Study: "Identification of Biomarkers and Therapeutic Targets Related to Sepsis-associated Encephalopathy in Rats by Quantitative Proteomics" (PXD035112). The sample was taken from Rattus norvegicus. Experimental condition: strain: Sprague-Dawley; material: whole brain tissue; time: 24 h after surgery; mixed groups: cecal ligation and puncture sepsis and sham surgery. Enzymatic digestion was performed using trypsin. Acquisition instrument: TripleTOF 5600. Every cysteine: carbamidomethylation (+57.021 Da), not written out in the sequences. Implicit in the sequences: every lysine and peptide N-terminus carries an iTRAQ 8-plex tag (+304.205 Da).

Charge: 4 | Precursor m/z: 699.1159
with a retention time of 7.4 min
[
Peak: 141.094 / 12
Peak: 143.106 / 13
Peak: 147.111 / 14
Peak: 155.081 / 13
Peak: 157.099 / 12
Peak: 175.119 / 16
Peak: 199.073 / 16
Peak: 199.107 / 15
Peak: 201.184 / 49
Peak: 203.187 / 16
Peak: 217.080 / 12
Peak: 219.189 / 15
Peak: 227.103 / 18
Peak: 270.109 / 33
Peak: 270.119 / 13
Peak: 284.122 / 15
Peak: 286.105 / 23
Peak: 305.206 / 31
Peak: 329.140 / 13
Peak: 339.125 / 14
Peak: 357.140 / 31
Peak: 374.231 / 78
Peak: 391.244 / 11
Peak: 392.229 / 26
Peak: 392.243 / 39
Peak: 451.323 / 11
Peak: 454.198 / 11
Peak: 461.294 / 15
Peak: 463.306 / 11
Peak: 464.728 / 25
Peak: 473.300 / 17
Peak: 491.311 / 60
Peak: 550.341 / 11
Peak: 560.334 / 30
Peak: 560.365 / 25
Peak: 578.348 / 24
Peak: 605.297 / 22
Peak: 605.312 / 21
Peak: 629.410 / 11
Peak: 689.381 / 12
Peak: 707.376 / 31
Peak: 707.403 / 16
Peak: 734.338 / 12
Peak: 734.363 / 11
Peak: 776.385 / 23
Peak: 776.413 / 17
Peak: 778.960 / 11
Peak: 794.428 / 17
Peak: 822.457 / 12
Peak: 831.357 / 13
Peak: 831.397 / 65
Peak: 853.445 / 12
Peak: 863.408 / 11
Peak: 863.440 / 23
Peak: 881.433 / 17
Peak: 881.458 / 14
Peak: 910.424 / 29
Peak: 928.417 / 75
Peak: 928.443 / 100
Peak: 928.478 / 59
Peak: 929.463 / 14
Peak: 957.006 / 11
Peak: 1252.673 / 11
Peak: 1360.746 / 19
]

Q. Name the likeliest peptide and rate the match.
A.
- SVSESSPGDSPVKPPEGSSGAAR 0.99

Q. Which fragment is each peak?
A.
y10+ 928.443
y9+ 831.397
b2+ 491.311
b1+ 392.243
int. PGD 270.109
int. SPGD 357.140
b4+ 707.376
b3-H2O+ 560.334
y10-H2O+ 910.424
y10++ 464.728
b3+ 578.348
b6-H2O+ 863.440
y7+ 605.297
y11+ 1360.746
int. PE 227.103
b2-H2O+ 473.300
b5-H2O+ 776.413
b5+ 794.428
y1+ 175.119
int. SE-H2O 199.073
int. PEG 284.122
int. PE-CO 199.107
b6+ 881.458
int. PG 155.081
y8+ 734.338
y14++ 822.457
int. SE 217.080
b4-H2O+ 689.381
y17++ 957.006
a3+ 550.341

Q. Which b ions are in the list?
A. b1, b2, b3, b4, b5 and b6.

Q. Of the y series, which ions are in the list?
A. y1, y7, y8, y9, y10, y11, y14 and y17.

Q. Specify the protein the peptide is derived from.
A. Caskin-1 (Caskin1, Q8VHK2), residues 423 to 445.

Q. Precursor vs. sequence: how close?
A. Error -2.0 ppm vs. calculated m/z 699.1173.